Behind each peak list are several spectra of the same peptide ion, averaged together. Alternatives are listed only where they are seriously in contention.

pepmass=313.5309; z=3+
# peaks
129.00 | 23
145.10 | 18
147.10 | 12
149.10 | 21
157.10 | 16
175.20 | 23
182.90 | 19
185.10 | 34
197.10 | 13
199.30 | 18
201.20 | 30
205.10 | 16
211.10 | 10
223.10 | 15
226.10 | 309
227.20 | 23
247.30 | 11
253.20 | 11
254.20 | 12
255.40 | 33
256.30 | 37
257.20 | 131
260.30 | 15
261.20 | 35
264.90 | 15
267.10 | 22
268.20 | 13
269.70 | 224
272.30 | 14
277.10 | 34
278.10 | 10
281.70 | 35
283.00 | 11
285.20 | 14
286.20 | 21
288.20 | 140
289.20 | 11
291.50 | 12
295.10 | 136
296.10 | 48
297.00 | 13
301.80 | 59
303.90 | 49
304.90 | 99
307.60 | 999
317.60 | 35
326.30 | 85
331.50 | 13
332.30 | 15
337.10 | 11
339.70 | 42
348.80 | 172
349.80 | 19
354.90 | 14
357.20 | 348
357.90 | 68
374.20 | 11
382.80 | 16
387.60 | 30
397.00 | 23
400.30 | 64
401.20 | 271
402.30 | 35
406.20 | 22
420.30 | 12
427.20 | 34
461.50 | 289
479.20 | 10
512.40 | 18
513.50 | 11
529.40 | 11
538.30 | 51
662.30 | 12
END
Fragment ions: 175.20 = y(1) +R; 288.20 = y(2) +L; 401.20 = y(3) +L; 357.20 = y(6)^2 +SPQ; 226.10 = b(2) +KP; 538.30 = b(5) +SPQ; 269.70 = b(5)^2; 326.30 = b(6)^2 +L; 295.10 = b(3)-18; 307.60 = precursor-18^3; 402.30 = y(3) 13C
Likeliest peptide: KPSPQLLR - confident
PTMs: none | Formula: C42H75N13O11 | Theoretical neutral mass: 937.5709 Da | From protein: Splicing factor U2AF 23 kDa subunit (SPAP8A3.06, Q09176) | Protein positions: 170-177 | Organism: Schizosaccharomyces pombe | Residues whose order the peaks leave open: K1-P2, S3-Q5

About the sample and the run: Sampled organism(s): Schizosaccharomyces pombe. Ions fragmented via CID. Fragment tolerance: 0.5 m/z.